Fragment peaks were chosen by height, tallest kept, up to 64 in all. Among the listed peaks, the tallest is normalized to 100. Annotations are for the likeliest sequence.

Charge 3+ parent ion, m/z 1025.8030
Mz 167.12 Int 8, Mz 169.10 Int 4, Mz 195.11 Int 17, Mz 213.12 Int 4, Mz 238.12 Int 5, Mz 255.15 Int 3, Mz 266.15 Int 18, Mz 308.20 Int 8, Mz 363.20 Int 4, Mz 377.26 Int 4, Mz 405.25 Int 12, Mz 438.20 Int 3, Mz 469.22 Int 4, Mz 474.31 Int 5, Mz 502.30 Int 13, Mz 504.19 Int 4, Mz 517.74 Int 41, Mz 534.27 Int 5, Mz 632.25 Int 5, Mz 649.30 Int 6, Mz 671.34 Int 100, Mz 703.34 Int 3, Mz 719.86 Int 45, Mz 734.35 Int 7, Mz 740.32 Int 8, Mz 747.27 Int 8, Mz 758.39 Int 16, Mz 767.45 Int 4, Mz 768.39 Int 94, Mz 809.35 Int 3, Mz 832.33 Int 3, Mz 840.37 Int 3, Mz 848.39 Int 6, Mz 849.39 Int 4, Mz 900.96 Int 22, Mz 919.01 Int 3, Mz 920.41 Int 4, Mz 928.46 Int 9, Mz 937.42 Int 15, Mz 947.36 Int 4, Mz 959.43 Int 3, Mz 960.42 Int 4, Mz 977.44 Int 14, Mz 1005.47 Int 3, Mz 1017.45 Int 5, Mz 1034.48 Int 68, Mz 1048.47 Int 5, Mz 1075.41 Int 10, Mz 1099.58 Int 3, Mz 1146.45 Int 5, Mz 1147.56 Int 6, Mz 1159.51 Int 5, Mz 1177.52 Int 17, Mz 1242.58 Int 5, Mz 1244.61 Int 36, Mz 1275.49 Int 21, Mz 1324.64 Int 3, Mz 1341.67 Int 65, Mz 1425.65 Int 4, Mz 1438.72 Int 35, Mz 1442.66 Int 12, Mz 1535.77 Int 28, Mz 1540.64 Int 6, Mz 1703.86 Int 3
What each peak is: 840.37 -> y7+, 937.42 -> y8+ +P, 469.22 -> y8++, 1034.48 -> y9+ +P, 517.74 -> y9++, 1147.56 -> y10+ +L, 1244.61 -> y11+ +P, 1341.67 -> y12+ +P, 671.34 -> y12++, 1438.72 -> y13+ +P, 719.86 -> y13++, 1535.77 -> y14+ +P, 768.39 -> y14++, 1703.86 -> y16+ +PA, 900.96 -> y17++ +P, 832.33 -> b8+, 947.36 -> b9+ +D, 1146.45 -> b11+ +AQ, 1275.49 -> b12+ +E, 1540.64 -> b15+ +PPA, 255.15 -> y2-NH3+, 1017.45 -> y9-NH3+, 1324.64 -> y12-NH3+, 438.20 -> b5-H3PO4+, 734.35 -> b8-H3PO4+, 849.39 -> b9-H3PO4+, 920.41 -> b10-H3PO4+, 1048.47 -> b11-H3PO4+, 1177.52 -> b12-H3PO4+, 1442.66 -> b15-H3PO4+, 167.12 -> internal PP-CO, 169.10 -> internal PA, 195.11 -> internal PP, 266.15 -> internal PPA, 308.20 -> internal PPL, 363.20 -> internal PPAP, 405.25 -> internal PPPL, 502.30 -> internal PPPPL, 504.19 -> internal PAS(+79.97)PA, 632.25 -> internal PAS(+79.97)PAQ
Sequences that fit:
- AEPAS(+79.97)PAQDAQEPPAPPPPLPPYASC(+57.02)SPR	firm
Mods: phosphorylation on S5 and carbamidomethylation on C26
Chemical formula: C132H200N35O46PS
Precursor error: +0.9 ppm
Share of listed intensity explained: 84%
Bond coverage: 13 of 28
Neutral mass: 3074.387 Da
Order not fixed by the main ion series: A1-Q8, A10-Q11, P14-A15, Y23-R29

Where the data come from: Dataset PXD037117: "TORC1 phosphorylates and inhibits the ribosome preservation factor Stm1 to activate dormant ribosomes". Species listed for the study: Saccharomyces cerevisiae and Homo sapiens. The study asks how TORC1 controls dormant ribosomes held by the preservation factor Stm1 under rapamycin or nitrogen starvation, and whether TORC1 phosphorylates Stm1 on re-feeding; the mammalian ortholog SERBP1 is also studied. Experimental condition: extract: phosphopeptides (Fe(III)-IMAC enrichment). The mass spectrometer used for acquisition was Orbitrap Fusion Lumos.